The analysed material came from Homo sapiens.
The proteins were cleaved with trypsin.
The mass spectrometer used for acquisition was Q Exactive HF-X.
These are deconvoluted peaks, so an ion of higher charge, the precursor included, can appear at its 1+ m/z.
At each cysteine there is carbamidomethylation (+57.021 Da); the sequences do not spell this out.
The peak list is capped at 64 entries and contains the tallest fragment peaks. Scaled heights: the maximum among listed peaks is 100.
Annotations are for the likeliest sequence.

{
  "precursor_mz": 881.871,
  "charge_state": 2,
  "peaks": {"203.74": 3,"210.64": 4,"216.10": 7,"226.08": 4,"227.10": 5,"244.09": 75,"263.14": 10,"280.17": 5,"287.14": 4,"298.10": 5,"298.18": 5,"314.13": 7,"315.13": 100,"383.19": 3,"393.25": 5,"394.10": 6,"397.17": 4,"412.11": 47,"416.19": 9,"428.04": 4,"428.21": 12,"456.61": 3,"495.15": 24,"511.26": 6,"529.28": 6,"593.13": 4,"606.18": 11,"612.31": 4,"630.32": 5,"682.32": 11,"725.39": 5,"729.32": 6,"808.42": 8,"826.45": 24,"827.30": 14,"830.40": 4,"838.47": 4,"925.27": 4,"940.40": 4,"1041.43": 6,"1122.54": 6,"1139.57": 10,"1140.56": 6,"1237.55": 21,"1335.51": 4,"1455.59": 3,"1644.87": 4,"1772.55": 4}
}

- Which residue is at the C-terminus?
  Serine (S).

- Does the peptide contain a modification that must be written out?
  Yes, the peptide is modified: phosphorylation on T12 and phosphorylation on S15.

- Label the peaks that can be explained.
  y3 = 412.11 | y4 = 593.13 | y7 = 925.27 | b2 = 244.09 | b3 = 315.13 | b4 = 428.21 | b7 = 725.39 | b8 = 838.47 | y3-H3PO4 = 314.13 | y3-H2O = 394.10 | y4-H3PO4 = 495.15 | y7-H3PO4 = 827.30 | y9-H3PO4 = 1041.43 | y11-H3PO4 = 1237.55 | b2-H2O = 226.08 | b3-NH3 = 298.10 | a2 = 216.10 | a3 = 287.14 | internal PE = 227.10 | internal PVT-H2O = 280.17 | internal PVT = 298.18

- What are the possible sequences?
  1. NEALPVTLGFQT[+79.9663]PES[+79.9663] [0.99]

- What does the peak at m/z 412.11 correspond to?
  Assignment for m/z 412.11: y3, i.e. the last 3 residues (PES), charge 1+.